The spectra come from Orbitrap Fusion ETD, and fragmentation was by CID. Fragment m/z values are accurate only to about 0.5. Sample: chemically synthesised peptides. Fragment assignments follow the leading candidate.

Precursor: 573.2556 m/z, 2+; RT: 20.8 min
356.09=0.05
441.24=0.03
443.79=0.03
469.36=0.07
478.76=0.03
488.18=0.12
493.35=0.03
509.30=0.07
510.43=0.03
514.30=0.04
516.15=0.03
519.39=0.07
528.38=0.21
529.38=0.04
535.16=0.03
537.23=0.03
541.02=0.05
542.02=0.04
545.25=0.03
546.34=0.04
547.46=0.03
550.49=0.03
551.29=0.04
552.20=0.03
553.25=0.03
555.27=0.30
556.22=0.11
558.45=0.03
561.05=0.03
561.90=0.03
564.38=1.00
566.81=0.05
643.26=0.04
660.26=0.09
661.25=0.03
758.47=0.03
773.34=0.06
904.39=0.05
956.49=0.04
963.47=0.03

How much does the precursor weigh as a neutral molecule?
In daltons, 1144.497, from (m/z − 1.00728) × 2.

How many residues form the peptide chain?
Its length is 9 residues.

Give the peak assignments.
y4 546.34; y5 660.26; y6 773.34; y7 904.39; y4-H2O 528.38; y5-NH3 643.26; b3-NH3 356.09; b4-NH3 469.36; b8-NH3 963.47; precursor-H2O²⁺ 564.38; y4-H2O iso1 529.38; y5 iso1 661.25

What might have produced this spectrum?
QLMINHENM[Oxidation]
Certainty: 0.99
Other contenders: none in contention